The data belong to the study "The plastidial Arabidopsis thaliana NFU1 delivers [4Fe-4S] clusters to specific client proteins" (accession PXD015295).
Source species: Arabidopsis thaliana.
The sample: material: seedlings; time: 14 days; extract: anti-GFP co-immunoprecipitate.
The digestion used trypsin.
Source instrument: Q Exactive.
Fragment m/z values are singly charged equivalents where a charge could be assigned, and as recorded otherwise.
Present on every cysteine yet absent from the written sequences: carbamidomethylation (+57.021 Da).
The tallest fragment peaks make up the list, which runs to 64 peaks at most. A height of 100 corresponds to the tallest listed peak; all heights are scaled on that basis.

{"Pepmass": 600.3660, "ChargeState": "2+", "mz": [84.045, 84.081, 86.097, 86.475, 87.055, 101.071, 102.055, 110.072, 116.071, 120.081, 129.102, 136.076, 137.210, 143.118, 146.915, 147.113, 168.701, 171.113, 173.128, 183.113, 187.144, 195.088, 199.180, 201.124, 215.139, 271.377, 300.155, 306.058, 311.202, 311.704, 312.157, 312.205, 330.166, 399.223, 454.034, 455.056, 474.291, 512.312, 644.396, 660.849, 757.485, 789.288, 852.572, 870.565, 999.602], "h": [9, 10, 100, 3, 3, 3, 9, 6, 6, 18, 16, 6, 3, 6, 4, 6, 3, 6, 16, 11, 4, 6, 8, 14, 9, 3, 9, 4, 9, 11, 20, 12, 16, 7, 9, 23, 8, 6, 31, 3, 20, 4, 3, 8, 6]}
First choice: LSELLGIEVVK
Confidence in the match: 0.99
Mods: none
Precursor error: +0.1 ppm
Matched intensity: 66%
Bond coverage: 6 of 10
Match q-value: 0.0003
Residues whose order the peaks leave open: L1-S2, G6-I7, E8-V10
Peak annotations: 84.045 -> imm(E-H2O) | 84.081 -> imm(K-NH3) | 86.097 -> imm(L/I) | 102.055 -> imm(E) | 129.102 -> y1-H2O | 143.118 -> internal LG-CO | 147.113 -> y1 | 171.113 -> internal LG | 173.128 -> a2 | 183.113 -> b2-H2O | 201.124 -> b2 | 300.155 -> internal GIE | 312.157 -> b3-H2O | 330.166 -> b3 | 399.223 -> internal GIEV | 474.291 -> y4 | 644.396 -> y6 | 757.485 -> y7 | 870.565 -> y8 | 999.602 -> y9